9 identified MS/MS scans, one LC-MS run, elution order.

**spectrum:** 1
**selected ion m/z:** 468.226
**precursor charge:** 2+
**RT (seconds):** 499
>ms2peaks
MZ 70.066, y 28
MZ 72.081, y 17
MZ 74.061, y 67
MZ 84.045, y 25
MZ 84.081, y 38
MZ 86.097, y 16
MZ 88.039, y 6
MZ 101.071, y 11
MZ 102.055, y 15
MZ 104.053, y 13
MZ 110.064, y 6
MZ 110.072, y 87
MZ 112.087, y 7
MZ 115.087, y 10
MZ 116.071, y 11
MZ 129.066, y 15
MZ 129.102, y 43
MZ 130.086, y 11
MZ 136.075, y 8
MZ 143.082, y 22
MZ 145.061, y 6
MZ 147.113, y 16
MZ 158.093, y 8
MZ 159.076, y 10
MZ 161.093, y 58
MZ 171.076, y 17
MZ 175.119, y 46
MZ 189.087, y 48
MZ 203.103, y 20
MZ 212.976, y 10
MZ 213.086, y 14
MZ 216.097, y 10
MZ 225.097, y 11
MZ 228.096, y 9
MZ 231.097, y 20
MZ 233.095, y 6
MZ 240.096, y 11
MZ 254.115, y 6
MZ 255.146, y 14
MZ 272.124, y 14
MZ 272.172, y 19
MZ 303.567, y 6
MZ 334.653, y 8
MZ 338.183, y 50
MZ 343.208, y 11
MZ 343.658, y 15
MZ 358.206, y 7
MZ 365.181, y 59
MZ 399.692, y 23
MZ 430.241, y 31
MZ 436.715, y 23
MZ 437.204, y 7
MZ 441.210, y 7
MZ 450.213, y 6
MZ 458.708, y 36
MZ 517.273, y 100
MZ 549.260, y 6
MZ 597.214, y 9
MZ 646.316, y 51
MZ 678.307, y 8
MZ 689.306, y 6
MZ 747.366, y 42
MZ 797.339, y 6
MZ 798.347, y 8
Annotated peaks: imm P 70.066, a1 74.061, imm E-H2O 84.045, imm E 102.055, imm R-NH3 112.087, y1-NH3 158.093, internal SA 159.076, a2 161.093, b2-H2O 171.076, y1 175.119, b2 189.087, internal TE-CO 203.103, internal TE-H2O 213.086, internal TE 231.097, y2-NH3 255.146, b3-H2O 272.124, y2 272.172, y3 343.208, y7-H2O++ 365.181, y4 430.241, y5 517.273, y6 646.316, y7 747.366
Assignment: TSTESSAPR
P(correct): 99%
Close rivals: none in contention
Mods: none
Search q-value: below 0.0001

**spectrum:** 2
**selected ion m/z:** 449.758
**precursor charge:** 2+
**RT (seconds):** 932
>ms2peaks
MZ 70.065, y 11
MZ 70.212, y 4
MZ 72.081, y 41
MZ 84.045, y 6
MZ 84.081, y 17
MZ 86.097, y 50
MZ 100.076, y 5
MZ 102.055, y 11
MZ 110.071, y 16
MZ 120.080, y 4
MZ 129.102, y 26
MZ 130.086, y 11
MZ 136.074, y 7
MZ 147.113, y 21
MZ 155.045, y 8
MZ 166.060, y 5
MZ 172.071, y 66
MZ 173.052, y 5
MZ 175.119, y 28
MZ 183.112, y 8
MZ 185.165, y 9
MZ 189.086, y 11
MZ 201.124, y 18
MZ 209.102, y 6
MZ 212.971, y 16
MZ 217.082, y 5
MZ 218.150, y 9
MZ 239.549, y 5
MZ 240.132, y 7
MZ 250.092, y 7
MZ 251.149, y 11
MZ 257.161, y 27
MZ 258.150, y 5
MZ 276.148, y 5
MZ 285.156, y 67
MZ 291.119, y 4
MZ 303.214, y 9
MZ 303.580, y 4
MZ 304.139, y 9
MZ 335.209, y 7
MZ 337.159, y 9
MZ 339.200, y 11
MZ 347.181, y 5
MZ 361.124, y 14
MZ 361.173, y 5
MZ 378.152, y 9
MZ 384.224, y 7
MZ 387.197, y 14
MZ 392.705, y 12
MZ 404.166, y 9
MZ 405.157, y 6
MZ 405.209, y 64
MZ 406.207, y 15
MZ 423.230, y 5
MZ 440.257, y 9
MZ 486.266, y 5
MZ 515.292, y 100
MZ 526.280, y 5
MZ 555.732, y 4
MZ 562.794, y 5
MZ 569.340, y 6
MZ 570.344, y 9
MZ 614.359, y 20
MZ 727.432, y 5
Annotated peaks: imm P 70.065, imm V 72.081, imm K-NH3 84.081, imm L/I 86.097, y1-H2O 129.102, y1-NH3 130.086, y1 147.113, b2-NH3 155.045, b2 172.071, a3 257.161, y4++ 258.150, b3 285.156, y2 303.214, b4 384.224, y4 515.292, y5 614.359
Assignment: GNLVPDRK
P(correct): 95%
Close rivals: none in contention
Mods: none
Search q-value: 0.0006
Species: Bos taurus

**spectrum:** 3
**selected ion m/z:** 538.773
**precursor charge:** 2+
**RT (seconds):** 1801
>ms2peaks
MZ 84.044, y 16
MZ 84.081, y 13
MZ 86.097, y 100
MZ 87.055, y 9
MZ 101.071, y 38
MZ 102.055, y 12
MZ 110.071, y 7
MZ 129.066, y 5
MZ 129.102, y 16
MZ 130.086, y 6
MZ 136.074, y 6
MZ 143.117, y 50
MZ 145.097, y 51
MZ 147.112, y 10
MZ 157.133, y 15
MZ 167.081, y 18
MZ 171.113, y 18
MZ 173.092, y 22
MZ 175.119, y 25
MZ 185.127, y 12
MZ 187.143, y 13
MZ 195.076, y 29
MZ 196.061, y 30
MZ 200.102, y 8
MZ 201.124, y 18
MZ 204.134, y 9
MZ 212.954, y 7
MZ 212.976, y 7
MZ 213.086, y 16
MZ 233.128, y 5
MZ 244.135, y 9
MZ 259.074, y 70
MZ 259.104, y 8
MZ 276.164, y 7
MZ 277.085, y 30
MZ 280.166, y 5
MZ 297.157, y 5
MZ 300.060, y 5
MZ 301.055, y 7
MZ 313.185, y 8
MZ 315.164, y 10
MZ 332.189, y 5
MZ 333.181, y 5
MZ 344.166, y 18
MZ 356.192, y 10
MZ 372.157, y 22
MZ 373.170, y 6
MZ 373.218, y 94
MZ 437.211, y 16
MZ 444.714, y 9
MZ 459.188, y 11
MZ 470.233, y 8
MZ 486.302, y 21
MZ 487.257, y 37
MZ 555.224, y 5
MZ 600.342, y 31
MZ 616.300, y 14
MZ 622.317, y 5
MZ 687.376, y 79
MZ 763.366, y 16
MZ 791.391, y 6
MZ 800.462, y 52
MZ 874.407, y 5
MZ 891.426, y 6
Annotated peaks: imm E-H2O 84.044, imm L/I 86.097, imm N 87.055, a1 102.055, y1 175.119, internal IS 201.124, b2-CH4SO 213.086, b2-H2O 259.074, y2 276.164, b2 277.085, internal ISN-H2O 297.157, internal ISN 315.164, y3-NH3 356.192, b3-H2O 372.157, y3 373.218, b4-H2O 459.188, y4 486.302, y5 600.342, y6 687.376, y7 800.462
Assignment: EM(+15.99)ISNIPTR
P(correct): 99%
Close rivals: none in contention
Mods: oxidation on M2
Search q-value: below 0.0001
Species: Bos taurus
Another precursor seems to contribute: LAQFEPSQR (2+), giving b2 185.127, b3 313.185, y4 487.257, y5 616.300, y6 763.366, y7 891.426

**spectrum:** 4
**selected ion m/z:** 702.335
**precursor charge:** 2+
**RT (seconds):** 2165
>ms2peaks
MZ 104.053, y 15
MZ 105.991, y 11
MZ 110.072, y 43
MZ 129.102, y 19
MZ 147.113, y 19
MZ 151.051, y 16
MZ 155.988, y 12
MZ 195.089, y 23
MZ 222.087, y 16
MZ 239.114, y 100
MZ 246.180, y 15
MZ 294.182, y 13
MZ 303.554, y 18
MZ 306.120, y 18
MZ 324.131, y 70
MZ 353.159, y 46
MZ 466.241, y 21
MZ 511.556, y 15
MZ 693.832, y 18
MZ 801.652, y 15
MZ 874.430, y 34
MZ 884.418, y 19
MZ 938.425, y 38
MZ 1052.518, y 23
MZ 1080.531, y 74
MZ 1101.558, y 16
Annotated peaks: imm M 104.053, imm H 110.072, y1-H2O 129.102, y1 147.113, b2 239.114, y2 246.180, b3 353.159, b4 466.241, parent-NH3++ 693.832, y8-CH4SO 874.430, y8 938.425, y10-CH4SO 1101.558
Assignment: THNLPEM(+15.99)FGDVK
P(correct): 90%
Close rivals: none in contention
Mods: oxidation on M7
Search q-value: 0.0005
Species: Bos taurus

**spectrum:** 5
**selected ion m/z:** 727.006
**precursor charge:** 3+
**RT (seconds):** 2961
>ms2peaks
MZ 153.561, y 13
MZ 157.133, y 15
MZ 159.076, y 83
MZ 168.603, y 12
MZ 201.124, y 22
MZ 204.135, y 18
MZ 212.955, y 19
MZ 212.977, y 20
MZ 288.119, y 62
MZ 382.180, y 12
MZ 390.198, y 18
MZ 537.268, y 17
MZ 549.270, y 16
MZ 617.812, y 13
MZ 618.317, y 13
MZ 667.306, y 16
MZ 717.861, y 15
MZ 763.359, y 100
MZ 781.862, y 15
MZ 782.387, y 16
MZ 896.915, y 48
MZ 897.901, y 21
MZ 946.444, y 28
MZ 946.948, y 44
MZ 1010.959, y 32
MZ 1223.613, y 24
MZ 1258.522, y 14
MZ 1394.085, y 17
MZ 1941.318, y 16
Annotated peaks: b2 159.076, y2 204.135, b3 288.119, y7++ 382.180, y4 390.198, y5 537.268, y11++ 617.812, y11++ 13C 618.317, y13++ 717.861, y7 763.359, y17++ 896.915, y18++ 946.444, y18++ 13C 946.948, y19++ 1010.959
Assignment: SAEVDDGAAEKETLPEFGEGK
P(correct): 90%
Close rivals: none in contention
Mods: none
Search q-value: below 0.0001
Species: Bos taurus

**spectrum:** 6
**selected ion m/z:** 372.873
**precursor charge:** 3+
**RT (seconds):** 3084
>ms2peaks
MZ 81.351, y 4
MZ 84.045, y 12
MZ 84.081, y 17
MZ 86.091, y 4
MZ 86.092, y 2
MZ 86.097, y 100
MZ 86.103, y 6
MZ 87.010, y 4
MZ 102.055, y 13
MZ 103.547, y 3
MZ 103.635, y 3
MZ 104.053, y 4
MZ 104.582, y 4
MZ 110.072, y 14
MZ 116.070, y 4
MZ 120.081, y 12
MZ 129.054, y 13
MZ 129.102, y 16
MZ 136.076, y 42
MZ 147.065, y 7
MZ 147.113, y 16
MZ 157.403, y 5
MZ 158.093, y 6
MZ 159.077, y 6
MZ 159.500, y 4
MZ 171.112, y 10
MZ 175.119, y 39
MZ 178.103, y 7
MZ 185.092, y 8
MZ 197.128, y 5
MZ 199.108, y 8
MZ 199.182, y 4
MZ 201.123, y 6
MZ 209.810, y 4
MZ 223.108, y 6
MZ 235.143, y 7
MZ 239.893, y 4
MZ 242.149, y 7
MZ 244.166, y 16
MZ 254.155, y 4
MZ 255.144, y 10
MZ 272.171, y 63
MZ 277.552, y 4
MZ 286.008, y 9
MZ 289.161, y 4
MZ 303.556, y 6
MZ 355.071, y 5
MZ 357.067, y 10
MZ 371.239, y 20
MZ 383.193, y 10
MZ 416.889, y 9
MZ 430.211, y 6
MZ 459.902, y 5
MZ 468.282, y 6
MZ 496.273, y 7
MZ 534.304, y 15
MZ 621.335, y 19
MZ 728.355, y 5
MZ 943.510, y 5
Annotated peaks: imm L/I 86.097, imm Y 136.076, y1-NH3 158.093, a2 171.112, y1 175.119, internal PS 185.092, internal VP 197.128, b2 199.108, internal LS 201.123, y2-NH3 255.144, y2 272.171, y3 371.239, b4 383.193, a5 468.282, b5 496.273, y4 534.304, y5 621.335, b7-H2O 728.355
Assignment: TPSPLSYVPR
P(correct): 99%
Close rivals: none in contention
Mods: none
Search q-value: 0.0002

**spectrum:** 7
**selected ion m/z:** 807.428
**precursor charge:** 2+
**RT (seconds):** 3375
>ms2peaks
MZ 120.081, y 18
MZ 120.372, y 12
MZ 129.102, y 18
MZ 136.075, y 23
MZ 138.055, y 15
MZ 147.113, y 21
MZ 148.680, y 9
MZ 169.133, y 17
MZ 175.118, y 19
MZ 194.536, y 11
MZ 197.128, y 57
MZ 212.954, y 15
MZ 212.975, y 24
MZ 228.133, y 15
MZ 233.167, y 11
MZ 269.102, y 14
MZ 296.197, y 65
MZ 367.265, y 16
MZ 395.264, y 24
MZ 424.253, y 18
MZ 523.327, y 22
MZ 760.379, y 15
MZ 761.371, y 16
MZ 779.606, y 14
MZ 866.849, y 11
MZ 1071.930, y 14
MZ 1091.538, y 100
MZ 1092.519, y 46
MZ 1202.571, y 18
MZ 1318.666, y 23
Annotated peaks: imm F 120.081, y1-H2O 129.102, y1 147.113, a2 169.133, b2 197.128, internal VQ 228.133, b3 296.197, b4 395.264, internal PVVQ 424.253, b5 523.327, y7 760.379, y10 1091.538, y11-NH3 1202.571, y12 1318.666
Assignment: VPVVQPSFGAEDLQK
P(correct): 90%
Close rivals: none in contention
Mods: none
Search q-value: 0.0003
Species: Bos taurus

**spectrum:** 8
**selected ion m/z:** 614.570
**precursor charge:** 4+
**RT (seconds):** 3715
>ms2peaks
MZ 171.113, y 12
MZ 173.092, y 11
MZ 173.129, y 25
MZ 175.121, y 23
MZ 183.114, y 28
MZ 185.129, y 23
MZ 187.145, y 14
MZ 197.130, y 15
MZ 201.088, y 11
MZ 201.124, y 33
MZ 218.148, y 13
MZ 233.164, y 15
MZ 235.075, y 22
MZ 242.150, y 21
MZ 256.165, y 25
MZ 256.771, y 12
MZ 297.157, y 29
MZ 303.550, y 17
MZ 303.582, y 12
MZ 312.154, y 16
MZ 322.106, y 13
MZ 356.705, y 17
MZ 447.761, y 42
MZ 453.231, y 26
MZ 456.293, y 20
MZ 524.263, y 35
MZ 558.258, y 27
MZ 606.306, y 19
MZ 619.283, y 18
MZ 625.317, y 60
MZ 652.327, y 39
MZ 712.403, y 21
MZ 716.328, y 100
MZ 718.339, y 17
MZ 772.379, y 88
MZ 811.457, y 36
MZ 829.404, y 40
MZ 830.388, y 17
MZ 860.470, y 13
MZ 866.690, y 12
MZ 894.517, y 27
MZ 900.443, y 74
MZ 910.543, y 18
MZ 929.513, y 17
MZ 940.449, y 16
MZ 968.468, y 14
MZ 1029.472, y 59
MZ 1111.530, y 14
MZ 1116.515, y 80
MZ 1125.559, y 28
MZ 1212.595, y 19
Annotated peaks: b2 185.129, b3 256.165, internal PAQ 297.157, internal SM(+15.99)S 322.106, y4 558.258, y6-CH4SO 652.327, b8 712.403, y6 716.328, b9 811.457, y7 829.404, b10 910.543, y8-NH3 940.449, y10 1125.559, y11 1212.595
Assignment: IAALQSAGVVVSM(+15.99)SPAQLGTTM(+15.99)YK
P(correct): 90%
Close rivals: none in contention
Mods: oxidation on M13 and oxidation on M22
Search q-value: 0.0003
Species: Bos taurus

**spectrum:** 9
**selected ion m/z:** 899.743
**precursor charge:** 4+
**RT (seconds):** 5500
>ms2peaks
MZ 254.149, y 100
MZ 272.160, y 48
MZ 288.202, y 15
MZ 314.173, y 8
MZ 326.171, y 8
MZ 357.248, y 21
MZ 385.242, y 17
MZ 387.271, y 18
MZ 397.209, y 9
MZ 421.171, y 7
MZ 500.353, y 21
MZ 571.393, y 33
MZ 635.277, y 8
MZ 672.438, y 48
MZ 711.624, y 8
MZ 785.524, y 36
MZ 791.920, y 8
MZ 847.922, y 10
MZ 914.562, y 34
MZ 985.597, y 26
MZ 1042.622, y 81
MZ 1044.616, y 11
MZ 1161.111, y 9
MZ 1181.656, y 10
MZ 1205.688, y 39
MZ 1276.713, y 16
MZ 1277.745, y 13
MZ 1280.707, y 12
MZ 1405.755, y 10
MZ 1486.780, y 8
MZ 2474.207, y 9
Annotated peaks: b3-H2O 254.149, b3 272.160, y2 288.202, internal PLD 326.171, a4 357.248, b4 385.242, y3 387.271, internal PLDA 397.209, internal EAYG 421.171, y4 500.353, y5 571.393, y6 672.438, y7 785.524, y8 914.562, y9 985.597, y10 1042.622, y11 1205.688, y12 1276.713, y13 1405.755
Assignment: GTLLPLDAVDLTDKLVSYYLEAYGAELTALVLR
P(correct): 90%
Close rivals: none in contention
Mods: none
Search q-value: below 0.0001
Species: Bos taurus

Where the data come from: The sample comes from Bos taurus. Recorded for this sample: strain: German Holstein; material: kidney cortex and medulla; medium: total mixed ration, 15% crude protein. Peptides were produced with trypsin as the protease. MS instrument: Q Exactive HF.